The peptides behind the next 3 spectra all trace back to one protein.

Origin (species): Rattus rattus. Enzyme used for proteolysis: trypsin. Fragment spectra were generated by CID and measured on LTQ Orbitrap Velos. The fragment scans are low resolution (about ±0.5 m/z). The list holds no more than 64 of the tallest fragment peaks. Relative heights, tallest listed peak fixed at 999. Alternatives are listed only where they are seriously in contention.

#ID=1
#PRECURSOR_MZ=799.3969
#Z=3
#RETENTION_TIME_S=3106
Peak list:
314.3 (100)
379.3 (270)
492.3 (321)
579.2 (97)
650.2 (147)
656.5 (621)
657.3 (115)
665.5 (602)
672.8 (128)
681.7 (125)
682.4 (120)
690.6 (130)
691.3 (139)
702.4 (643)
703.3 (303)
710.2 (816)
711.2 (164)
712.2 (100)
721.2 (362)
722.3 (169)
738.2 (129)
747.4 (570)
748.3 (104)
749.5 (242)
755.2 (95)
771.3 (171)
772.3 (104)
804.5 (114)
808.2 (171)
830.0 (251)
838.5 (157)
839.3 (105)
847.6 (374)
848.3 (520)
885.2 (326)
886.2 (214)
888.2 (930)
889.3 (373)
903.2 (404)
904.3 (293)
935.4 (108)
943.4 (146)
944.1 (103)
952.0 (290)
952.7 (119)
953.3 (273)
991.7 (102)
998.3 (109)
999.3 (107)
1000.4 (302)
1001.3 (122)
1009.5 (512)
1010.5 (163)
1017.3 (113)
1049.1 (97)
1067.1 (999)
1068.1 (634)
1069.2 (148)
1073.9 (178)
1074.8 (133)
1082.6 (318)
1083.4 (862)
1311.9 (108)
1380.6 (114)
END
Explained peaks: y3+ at 379.3, y4+ at 492.3, b2+ at 579.2, b3+ at 650.2, y12++ at 665.5, b11-H2O++ at 681.7, b11++ at 690.6, y6+ at 702.4, y6+ M+1 at 703.3, b4+ at 721.2, b4+ M+1 at 722.3, b12-H2O++ at 738.2, b12++ at 747.4, y7-H2O+ at 771.3, y7-H2O+ M+1 at 772.3, b13++ at 804.5, b5+ at 808.2, y16++ at 838.5, b14++ at 847.6, y8+ at 903.2, y8+ M+1 at 904.3, b7-NH3+ at 935.4, b17-H2O++ at 1000.4, b17++ at 1009.5, b8+ at 1067.1, b8+ M+1 at 1068.1, b18-H2O++ at 1073.9, b18++ at 1083.4, b11+ at 1380.6
Ranked matches:
  (itraq8)-NC(cam)AASGSDPTDLNSPLLFGR: 99%

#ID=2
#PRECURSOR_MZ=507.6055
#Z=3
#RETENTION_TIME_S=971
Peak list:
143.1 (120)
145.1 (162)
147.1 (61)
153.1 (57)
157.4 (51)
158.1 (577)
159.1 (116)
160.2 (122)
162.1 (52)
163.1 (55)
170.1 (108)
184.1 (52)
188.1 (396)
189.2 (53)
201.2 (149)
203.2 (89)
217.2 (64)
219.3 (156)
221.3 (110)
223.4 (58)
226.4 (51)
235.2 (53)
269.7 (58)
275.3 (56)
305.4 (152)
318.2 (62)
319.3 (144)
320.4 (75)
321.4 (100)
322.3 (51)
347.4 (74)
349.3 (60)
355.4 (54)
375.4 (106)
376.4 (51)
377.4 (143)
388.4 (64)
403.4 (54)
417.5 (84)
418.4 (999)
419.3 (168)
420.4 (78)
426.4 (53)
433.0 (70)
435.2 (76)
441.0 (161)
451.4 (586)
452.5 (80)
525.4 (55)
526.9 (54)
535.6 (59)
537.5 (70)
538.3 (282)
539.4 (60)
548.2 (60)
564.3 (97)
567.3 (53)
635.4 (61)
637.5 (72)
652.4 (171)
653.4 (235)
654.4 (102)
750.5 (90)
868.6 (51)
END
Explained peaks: y2++ at 269.7, b4++ at 377.4, b1+ at 418.4, b1+ M+1 at 419.3, y1+ at 451.4, y1+ M+1 at 452.5, y2+ at 538.3, y2+ M+1 at 539.4, b3+ at 652.4, y3+ at 653.4, y3+ M+1 at 654.4
Ranked matches:
  (itraq8)-LSM(ox)TDDSK(itraq8): 95%

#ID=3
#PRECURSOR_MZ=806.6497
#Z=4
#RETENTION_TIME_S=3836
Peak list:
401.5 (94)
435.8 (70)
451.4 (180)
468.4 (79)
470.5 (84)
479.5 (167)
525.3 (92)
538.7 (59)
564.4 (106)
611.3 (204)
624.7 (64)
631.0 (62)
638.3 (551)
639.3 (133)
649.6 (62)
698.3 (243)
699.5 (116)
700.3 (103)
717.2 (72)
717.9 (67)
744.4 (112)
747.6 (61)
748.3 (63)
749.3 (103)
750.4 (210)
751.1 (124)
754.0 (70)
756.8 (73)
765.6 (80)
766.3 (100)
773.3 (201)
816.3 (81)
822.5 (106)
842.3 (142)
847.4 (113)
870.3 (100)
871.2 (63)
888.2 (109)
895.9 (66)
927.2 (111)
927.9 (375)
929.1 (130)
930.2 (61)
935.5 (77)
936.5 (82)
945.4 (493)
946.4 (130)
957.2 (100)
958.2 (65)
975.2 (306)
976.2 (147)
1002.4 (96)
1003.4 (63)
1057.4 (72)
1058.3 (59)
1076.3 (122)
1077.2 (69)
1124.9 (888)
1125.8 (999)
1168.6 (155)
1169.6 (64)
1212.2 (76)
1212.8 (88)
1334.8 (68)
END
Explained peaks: y1+ at 451.4, b2+ at 525.3, y7++ at 538.7, y2+ at 611.3, b3+ at 638.3, b3+ M+1 at 639.3, y3+ at 698.3, y3+ M+1 at 699.5, y10++ at 717.2, b11-H2O++ at 756.8, b11++ at 766.3, a4+ at 773.3, b12++ at 822.5, y5+ at 842.3, y12++ at 847.4, b5-H2O+ at 870.3, b5-H2O+ M+1 at 871.2, b13++ at 895.9, y6+ at 929.1, y6+ M+1 at 930.2, y14-H2O++ at 936.5, y14++ at 945.4, b6+ at 975.2, b6+ M+1 at 976.2, y7+ at 1076.3, y7+ M+1 at 1077.2, y17++ at 1124.9, y18++ at 1168.6, y19++ at 1212.2
Ranked matches:
  (itraq8)-YGLYSSPFDPVLFDLEM(ox)SGSSC(cam)K(itraq8): 99%

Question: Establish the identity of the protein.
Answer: Dual E2 ubiquitin-conjugating enzyme/E3 ubiquitin-protein ligase BIRC6 (Birc6, A0A0G2JZ53, Rattus norvegicus).